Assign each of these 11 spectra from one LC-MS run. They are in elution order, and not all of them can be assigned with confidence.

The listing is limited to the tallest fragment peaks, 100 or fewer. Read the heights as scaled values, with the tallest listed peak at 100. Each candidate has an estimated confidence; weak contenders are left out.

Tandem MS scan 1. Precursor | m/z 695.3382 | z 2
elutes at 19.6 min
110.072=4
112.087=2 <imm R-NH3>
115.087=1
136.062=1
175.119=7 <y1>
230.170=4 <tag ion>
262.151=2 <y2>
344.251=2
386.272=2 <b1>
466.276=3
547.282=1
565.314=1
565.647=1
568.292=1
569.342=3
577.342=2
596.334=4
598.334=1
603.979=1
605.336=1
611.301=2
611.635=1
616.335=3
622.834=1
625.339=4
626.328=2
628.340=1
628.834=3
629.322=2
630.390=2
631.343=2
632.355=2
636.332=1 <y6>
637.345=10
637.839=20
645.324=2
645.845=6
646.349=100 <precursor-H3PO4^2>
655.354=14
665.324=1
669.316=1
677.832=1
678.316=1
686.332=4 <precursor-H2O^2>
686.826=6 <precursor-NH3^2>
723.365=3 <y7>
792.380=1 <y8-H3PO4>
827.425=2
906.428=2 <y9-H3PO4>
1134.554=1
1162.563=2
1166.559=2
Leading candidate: (tmt)-RNS(ph)SSSLSSR, 95%
Modifications: a TMT 6/10/11-plex tag on the N-terminus and phosphorylation on S3; Molecular formula: C48[13C]4H94N18[15N]O23P; Mass error: +0.5 ppm; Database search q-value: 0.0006; Source protein: Rho GTPase-activating protein 7 (Dlc1, Q9R0Z9)

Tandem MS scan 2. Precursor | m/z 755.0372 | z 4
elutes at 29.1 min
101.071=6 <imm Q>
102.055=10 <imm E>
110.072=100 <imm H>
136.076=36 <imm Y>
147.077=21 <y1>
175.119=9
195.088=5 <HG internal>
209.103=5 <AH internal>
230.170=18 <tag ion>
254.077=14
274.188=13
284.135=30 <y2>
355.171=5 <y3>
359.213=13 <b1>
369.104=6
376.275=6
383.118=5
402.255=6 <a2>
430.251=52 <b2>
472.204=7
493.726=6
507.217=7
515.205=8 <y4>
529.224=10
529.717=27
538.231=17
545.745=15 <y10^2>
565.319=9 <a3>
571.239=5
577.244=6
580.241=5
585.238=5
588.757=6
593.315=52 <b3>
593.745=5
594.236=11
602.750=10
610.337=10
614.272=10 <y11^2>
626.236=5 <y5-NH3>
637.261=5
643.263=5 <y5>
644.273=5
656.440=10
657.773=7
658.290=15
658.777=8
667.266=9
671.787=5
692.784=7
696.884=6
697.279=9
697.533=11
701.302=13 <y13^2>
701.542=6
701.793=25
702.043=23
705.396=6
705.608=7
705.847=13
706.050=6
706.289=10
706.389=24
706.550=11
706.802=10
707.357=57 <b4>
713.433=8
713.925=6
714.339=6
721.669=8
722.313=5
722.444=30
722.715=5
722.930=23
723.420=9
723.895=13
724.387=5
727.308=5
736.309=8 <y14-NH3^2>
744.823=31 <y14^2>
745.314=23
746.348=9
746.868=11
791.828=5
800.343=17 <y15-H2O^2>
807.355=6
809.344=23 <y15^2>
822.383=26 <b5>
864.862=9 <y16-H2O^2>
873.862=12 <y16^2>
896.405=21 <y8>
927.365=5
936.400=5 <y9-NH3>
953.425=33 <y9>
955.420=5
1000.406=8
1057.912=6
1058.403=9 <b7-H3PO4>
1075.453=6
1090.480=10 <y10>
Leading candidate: (tmt)-EAYNDS(ph)S(ph)DEESSSHHGPGVQC(cam)AHQ, 98%
Modifications: a TMT 6/10/11-plex tag on the N-terminus, phosphorylation on S6, phosphorylation on S7 and carbamidomethylation on C21; Molecular formula: C112[13C]4H172N35[15N]O53P2S; Mass error: +0.9 ppm; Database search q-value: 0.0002; Source protein: DnaJ homolog subfamily A member 2 (Dnaja2, Q9QYJ0)

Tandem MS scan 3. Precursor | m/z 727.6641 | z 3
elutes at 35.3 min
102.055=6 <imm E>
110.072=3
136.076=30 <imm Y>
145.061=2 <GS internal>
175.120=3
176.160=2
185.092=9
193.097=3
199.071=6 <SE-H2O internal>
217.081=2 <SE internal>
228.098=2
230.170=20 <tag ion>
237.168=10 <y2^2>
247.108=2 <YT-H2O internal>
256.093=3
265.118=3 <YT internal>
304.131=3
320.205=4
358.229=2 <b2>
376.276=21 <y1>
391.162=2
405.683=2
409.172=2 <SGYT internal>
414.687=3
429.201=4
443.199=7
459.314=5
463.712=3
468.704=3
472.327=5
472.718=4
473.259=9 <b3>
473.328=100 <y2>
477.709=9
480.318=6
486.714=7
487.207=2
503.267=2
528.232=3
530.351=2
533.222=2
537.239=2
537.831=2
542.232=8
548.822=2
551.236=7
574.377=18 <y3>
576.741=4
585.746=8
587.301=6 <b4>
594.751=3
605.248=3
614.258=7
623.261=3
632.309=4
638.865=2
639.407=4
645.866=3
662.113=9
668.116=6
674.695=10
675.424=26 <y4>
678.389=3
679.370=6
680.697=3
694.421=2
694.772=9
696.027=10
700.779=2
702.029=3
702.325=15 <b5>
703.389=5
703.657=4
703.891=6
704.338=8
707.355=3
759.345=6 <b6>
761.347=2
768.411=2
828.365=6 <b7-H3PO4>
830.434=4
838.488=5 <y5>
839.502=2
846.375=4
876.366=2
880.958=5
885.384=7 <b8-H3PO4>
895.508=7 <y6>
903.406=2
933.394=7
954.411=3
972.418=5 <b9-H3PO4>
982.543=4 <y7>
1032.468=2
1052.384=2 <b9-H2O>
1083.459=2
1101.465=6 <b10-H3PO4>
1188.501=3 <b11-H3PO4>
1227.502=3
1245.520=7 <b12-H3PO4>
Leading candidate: (tmt)-GADNDGS(ph)GSESGYTTPK(tmt), 80%; alternatively (tmt)-GADNDGSGS(ph)ESGYTTPK(tmt), 20%
These differ only in where the modification sits.
Source protein: FMR1-interacting protein NUFIP2 (Nufip2, Q5F2E7)

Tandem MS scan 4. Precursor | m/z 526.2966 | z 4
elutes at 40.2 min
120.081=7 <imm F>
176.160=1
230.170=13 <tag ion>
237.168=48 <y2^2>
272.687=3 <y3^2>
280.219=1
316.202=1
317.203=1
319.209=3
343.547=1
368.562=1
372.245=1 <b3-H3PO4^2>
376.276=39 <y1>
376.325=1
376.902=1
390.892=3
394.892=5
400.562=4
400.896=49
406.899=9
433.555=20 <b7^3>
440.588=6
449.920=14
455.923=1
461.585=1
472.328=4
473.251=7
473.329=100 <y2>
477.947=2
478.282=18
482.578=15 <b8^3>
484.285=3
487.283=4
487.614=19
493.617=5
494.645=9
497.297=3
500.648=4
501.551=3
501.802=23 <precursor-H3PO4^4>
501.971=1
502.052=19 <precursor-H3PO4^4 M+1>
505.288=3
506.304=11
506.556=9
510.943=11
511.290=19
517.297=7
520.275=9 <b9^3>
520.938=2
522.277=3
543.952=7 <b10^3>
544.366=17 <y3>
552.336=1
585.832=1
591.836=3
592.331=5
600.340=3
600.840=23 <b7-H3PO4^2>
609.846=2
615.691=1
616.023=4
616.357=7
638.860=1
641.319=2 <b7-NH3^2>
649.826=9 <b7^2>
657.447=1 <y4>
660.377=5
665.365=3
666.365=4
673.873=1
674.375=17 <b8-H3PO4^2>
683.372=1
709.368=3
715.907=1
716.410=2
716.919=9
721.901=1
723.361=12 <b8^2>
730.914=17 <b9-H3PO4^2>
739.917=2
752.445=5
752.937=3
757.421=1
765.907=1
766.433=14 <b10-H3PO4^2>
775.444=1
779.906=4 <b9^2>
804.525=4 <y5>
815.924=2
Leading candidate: (tmt)-K(tmt)SS(ph)REGDFLAPK(tmt), 60%; alternatively (tmt)-K(tmt)S(ph)SREGDFLAPK(tmt), 40%
These differ only in where the modification sits.
Source protein: Carbohydrate-responsive element-binding protein (Mlxipl, Q99MZ3)

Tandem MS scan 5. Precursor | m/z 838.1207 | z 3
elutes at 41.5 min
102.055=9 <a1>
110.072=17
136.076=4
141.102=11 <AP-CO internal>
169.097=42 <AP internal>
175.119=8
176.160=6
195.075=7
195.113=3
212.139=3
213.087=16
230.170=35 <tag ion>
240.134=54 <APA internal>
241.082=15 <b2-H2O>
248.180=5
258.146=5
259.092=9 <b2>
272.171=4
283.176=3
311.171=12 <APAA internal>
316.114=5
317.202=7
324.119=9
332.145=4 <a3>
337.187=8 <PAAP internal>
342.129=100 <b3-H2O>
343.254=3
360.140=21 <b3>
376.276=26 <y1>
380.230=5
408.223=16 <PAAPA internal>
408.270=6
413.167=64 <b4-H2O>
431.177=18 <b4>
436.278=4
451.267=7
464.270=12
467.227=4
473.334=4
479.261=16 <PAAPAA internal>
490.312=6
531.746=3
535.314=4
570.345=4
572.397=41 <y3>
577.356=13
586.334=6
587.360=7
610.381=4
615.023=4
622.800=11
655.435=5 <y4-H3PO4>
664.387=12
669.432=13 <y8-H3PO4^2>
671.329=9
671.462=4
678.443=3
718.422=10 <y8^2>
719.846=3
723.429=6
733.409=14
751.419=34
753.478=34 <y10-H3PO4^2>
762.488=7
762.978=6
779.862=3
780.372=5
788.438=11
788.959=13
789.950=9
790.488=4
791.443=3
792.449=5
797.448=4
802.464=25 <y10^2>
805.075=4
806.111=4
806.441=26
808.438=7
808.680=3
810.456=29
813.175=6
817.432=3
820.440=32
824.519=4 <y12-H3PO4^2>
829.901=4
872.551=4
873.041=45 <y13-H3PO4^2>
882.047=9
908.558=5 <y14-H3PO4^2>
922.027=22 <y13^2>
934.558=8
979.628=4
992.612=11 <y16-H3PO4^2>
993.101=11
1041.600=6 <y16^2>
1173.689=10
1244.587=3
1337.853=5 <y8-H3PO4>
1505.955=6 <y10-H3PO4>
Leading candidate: (ac)-SETAPAAPAAPAPVEK(tmt)T(ph)PVK(tmt), 99%
Modifications: acetylation on the N-terminus, a TMT 6/10/11-plex tag on K16, phosphorylation on T17 and a TMT 6/10/11-plex tag on K20; Molecular formula: C104[13C]8H185N24[15N]2O36P; Mass error: +0.4 ppm; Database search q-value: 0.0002; Source protein: Histone H1.3 (H1-3, P43277)

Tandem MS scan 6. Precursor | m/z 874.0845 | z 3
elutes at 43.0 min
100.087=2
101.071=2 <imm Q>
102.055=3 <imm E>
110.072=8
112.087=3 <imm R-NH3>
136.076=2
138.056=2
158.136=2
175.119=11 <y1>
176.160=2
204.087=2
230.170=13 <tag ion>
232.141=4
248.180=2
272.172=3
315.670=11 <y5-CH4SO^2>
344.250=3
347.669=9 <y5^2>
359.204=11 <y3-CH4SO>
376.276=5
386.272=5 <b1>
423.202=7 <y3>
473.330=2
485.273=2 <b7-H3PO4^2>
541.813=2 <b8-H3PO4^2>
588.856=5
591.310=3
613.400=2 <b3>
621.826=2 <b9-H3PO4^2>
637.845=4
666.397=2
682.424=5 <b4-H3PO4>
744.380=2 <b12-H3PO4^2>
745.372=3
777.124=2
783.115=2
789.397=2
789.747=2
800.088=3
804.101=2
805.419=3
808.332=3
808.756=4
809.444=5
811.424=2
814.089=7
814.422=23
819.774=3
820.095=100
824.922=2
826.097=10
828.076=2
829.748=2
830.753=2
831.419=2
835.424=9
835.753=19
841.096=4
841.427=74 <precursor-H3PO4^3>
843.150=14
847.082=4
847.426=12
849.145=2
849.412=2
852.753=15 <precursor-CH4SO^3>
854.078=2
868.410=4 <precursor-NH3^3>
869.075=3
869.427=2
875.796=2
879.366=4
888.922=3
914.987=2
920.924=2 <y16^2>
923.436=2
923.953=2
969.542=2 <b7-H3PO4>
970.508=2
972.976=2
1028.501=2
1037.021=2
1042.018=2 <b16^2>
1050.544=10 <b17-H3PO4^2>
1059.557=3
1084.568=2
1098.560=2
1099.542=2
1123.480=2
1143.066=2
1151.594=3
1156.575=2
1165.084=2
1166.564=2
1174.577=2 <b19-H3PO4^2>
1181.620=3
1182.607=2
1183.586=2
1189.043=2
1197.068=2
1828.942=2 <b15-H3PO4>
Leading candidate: (tmt)-RQVS(ph)ASELC(cam)TSGILDRDTM(ox)R, 75%; alternatively (tmt)-RQVSAS(ph)ELC(cam)TSGILDRDTM(ox)R, 20%
These differ only in where the modification sits.
Source protein: Epiplakin (Eppk1, Q8R0W0)

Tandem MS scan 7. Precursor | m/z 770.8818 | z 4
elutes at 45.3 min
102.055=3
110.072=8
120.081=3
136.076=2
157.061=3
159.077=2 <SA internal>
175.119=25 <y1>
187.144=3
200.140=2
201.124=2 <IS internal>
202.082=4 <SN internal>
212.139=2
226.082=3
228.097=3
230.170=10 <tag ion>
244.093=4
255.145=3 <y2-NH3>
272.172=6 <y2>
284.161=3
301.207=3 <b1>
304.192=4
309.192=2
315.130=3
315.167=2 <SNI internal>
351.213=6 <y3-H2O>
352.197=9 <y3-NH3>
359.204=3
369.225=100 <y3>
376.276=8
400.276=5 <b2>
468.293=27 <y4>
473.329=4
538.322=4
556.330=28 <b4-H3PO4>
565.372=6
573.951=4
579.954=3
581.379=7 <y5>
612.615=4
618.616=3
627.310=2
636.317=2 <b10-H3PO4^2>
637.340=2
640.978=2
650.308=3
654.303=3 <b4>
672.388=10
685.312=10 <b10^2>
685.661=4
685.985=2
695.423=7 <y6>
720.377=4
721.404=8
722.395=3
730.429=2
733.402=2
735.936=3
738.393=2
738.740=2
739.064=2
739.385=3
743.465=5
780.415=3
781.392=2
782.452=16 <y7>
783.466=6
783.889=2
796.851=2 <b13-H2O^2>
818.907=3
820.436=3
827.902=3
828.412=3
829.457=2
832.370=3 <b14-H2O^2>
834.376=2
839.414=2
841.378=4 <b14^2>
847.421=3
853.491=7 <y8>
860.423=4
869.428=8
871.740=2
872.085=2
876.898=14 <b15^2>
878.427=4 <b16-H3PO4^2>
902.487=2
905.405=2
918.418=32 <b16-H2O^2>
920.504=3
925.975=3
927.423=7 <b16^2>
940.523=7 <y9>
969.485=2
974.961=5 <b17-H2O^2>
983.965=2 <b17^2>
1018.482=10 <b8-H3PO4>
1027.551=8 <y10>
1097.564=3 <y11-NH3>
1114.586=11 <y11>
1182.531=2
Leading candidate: (tmt)-AVSS(ph)PPTS(ph)PRPGSAATISSSASNIVPPR, 70%; alternatively (tmt)-AVS(ph)SPPTS(ph)PRPGSAATISSSASNIVPPR, 20%; alternatively (tmt)-AVSS(ph)PPT(ph)SPRPGSAATISSSASNIVPPR, 5%
These differ only in where the modification sits.
Source protein: Signal recognition particle subunit SRP72 (Srp72, F8VQC1)

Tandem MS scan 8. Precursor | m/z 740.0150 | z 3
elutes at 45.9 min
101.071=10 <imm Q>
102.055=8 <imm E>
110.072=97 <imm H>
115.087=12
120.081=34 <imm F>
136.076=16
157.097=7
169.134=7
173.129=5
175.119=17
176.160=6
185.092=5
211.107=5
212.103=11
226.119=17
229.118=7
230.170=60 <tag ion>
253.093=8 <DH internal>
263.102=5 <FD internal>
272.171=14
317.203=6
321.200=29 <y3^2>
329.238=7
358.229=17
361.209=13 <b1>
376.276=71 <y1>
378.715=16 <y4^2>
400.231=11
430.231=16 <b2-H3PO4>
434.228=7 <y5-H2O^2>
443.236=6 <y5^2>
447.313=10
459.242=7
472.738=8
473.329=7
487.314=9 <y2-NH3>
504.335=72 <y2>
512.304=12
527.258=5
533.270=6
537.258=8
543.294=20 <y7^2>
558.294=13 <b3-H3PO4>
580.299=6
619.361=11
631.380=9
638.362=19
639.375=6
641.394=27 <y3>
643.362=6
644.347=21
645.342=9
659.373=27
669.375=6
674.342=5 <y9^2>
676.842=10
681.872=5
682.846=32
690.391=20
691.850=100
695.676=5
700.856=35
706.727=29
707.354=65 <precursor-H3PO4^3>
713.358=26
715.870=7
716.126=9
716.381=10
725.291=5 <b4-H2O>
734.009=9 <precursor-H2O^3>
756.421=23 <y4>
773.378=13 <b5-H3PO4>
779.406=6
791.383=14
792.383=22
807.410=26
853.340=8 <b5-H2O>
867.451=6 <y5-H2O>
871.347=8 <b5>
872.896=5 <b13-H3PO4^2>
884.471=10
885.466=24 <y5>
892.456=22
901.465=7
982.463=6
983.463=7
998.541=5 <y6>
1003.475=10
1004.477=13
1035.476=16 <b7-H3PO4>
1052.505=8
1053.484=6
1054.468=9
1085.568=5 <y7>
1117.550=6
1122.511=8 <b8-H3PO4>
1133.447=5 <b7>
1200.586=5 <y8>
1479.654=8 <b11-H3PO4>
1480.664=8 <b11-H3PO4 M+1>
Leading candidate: (tmt)-MS(ph)QSQFDSLEDHQK(tmt), 98%
Modifications: a TMT 6/10/11-plex tag on the N-terminus, phosphorylation on S2 and a TMT 6/10/11-plex tag on K14; Molecular formula: C85[13C]8H147N22[15N]2O34PS; Mass error: +2.4 ppm; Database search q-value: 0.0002; Source protein: DnaJ homolog subfamily C member 25 (Dnajc25, A2ALW5)

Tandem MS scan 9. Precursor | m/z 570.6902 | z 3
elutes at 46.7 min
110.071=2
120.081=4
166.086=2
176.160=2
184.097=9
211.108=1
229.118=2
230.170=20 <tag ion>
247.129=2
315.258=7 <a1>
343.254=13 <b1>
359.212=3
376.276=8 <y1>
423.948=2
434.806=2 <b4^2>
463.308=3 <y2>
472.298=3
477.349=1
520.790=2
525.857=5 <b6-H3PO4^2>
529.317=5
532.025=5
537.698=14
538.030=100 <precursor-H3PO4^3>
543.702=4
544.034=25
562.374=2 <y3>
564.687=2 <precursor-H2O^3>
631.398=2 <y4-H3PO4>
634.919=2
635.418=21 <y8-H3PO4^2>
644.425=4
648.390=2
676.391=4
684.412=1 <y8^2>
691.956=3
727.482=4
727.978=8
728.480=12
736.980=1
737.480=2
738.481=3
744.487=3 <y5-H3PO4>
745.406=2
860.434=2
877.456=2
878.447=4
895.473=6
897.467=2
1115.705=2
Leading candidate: (tmt)-LPAK(tmt)LS(ph)VSK(tmt), 99%
Modifications: a TMT 6/10/11-plex tag on the N-terminus, a TMT 6/10/11-plex tag on K4, phosphorylation on S6 and a TMT 6/10/11-plex tag on K9; Molecular formula: C67[13C]12H140N14[15N]3O21P; Mass error: +1.6 ppm; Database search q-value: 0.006; Source protein: Caveolae-associated protein 1 (Cavin1, O54724)

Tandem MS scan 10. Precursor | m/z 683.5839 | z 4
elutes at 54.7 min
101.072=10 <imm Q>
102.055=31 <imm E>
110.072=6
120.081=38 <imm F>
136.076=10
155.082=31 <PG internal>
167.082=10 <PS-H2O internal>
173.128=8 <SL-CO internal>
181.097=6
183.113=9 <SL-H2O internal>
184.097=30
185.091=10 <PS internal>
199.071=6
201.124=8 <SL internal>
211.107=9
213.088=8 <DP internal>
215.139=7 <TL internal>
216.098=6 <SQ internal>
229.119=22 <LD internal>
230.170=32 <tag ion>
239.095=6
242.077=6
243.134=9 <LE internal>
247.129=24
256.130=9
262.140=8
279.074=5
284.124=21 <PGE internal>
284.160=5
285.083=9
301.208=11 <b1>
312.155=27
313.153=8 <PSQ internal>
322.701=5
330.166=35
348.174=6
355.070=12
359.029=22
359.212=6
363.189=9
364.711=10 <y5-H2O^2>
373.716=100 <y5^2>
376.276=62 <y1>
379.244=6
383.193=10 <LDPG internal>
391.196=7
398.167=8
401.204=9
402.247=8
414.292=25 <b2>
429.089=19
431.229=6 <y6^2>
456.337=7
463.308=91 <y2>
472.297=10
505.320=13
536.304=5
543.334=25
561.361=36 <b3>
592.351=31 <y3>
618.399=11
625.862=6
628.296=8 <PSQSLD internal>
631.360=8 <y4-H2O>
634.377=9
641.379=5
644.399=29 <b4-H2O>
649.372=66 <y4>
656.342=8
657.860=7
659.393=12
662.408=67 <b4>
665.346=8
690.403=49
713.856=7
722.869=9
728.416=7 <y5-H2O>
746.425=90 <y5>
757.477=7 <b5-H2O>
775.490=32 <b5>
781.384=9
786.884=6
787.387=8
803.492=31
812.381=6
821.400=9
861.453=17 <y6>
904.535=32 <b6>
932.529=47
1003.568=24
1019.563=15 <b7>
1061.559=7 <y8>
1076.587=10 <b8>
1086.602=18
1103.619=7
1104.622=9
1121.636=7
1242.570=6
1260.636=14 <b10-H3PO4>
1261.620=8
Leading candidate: (tmt)-ALFTLEDGDS(ph)PSQSLDPGESK(tmt), 80%; alternatively (tmt)-ALFTLEDGDSPS(ph)QSLDPGESK(tmt), 15%
These differ only in where the modification sits.
Source protein: Ribosomal protein S6 kinase delta-1 (Rps6kc1, Q8BLK9)

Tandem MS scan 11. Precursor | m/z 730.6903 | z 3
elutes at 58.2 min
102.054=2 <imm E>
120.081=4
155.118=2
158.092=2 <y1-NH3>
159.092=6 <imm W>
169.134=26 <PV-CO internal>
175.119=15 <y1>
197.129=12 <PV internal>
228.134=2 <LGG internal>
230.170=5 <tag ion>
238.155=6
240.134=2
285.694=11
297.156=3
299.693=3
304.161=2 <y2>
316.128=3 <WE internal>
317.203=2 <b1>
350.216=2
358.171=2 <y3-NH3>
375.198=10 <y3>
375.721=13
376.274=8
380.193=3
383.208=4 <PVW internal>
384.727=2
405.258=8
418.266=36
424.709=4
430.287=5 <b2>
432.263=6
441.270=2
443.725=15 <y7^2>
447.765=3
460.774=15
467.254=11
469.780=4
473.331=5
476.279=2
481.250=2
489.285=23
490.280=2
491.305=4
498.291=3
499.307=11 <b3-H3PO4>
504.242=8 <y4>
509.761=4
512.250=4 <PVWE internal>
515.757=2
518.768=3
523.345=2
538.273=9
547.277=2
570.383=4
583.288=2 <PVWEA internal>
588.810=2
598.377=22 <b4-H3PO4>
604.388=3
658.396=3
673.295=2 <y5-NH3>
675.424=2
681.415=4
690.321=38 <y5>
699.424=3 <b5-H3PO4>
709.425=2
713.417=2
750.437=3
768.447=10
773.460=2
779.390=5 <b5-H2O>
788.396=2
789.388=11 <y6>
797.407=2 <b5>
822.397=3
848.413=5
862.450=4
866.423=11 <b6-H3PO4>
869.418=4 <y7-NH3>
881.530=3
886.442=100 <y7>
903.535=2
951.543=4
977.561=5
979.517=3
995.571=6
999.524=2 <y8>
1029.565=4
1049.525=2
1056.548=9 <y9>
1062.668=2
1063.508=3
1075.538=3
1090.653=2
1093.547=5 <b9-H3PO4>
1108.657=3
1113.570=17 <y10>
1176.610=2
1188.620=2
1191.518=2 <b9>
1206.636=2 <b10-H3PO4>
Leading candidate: (tmt)-SLS(ph)VTS(ph)LGGLPVWEAER, 98%
Modifications: a TMT 6/10/11-plex tag on the N-terminus, phosphorylation on S3 and phosphorylation on S6; Molecular formula: C88[13C]4H151N22[15N]O34P2; Mass error: +5.3 ppm; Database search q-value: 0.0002; Source protein: Glycogen [starch] synthase, liver (Gys2, Q8VCB3)

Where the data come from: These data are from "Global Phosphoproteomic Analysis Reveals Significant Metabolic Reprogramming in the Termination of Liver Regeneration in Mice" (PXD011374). Source organism: Mus musculus. The study maps protein phosphorylation in mouse liver at day 5 after partial hepatectomy, the termination phase of liver regeneration. It compares this with control liver. Samples were TMT-labelled and pooled, fractionated by high-pH reverse-phase chromatography, and phosphopeptides were enriched before LC-MS/MS. Recorded for this sample: material: liver; extract: phosphopeptides (IMAC enrichment). Proteolytic enzyme: trypsin. How were the spectra acquired? On Q Exactive Plus, using HCD.